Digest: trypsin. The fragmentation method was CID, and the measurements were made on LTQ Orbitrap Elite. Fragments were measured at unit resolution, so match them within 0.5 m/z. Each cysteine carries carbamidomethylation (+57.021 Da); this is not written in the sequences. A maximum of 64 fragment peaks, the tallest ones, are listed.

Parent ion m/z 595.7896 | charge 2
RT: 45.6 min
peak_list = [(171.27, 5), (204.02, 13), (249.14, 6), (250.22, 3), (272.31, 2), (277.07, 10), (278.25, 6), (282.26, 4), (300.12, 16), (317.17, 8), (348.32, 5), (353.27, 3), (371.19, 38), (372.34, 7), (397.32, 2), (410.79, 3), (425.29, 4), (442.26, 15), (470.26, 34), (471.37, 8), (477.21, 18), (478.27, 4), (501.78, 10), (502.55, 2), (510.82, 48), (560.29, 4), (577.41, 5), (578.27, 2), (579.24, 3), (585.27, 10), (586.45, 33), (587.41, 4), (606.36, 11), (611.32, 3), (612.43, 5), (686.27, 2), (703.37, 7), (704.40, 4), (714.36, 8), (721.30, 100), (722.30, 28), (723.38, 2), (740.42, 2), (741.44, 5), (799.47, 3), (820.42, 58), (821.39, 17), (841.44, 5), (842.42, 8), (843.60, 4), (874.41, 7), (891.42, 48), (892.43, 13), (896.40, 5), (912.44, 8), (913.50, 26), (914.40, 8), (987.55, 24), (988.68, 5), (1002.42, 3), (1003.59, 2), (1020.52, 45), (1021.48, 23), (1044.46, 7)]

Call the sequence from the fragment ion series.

Since the precursor at m/z 595.7896 has charge 2+, its neutral mass is 1189.565 Da.

y-ion ladder, read starting at the C-terminus, from H2O plus a proton (19.018):
y2 204.02: +185.00 = a gap that fits A + N, or G + K/Q (order open)
y3 317.17: +113.15 = L/I
y4 477.21: +160.04 = C(+57.02)
y5 606.36: +129.15 = E
y6 721.30: +114.94 = D
y7 820.42: +99.12 = V
y8 891.42: +71.00 = A
y9 1020.52: +129.10 = E
MH+ exceeds the last y ion by 170.05, corresponding to a gap that fits A + V, or G + L/I (order open)

b ladder as read from the N-terminus, with a proton (1.007) as the base:
b? 300.12: +299.11 = a gap that fits L/I + W (order open)
b? 371.19: +71.07 = A
b? 470.26: +99.07 = V
b? 585.27: +115.01 = D
b? 714.36: +129.09 = E
b? 987.55: +273.19 = a gap that fits C(+57.02) + L/I, or S + W (order open)
b? 1044.46: +56.91 = G
Delta (MH+ - H2O - last b): 128.10 = K/Q

Together the steps give {170.05}EAVDECLG(K/Q), with each open stretch written as its mass. L stands for leucine or isoleucine, which have the same mass.

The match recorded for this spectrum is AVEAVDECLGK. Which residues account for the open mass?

AV accounts for the 170.05 gap (calc. 170.106).
Total: 1189.565 Da calculated, 1189.565 Da from the precursor.

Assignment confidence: almost certain
Ion assignments:
| m/z | ion |
|---|---|
| 204.02 | y(2) |
| 317.17 | y(3) |
| 477.21 | y(4) |
| 606.36 | y(5) |
| 721.30 | y(6) |
| 820.42 | y(7) |
| 410.79 | y(7)++ |
| 891.42 | y(8) |
| 1020.52 | y(9) |
| 510.82 | y(9)++ |
| 560.29 | y(10)++ |
| 300.12 | b(3) |
| 371.19 | b(4) |
| 470.26 | b(5) |
| 585.27 | b(6) |
| 714.36 | b(7) |
| 987.55 | b(9) |
| 1044.46 | b(10) |
| 703.37 | y(6)-H2O |
| 1002.42 | y(9)-H2O |
| 501.78 | y(9)-H2O++ |
| 282.26 | b(3)-H2O |
| 353.27 | b(4)-H2O |
| 442.26 | a(5) |
| 586.45 | parent-H2O++ |
| 372.34 | b(4) iso1 |
| 471.37 | b(5) iso1 |
| 478.27 | y(4) iso1 |
| 704.40 | y(6)-H2O iso1 |
| 722.30 | y(6) iso1 |
| 821.39 | y(7) iso1 |
| 892.43 | y(8) iso1 |
| 988.68 | b(9) iso1 |
| 1003.59 | y(9)-H2O iso1 |
| 1021.48 | y(9) iso1 |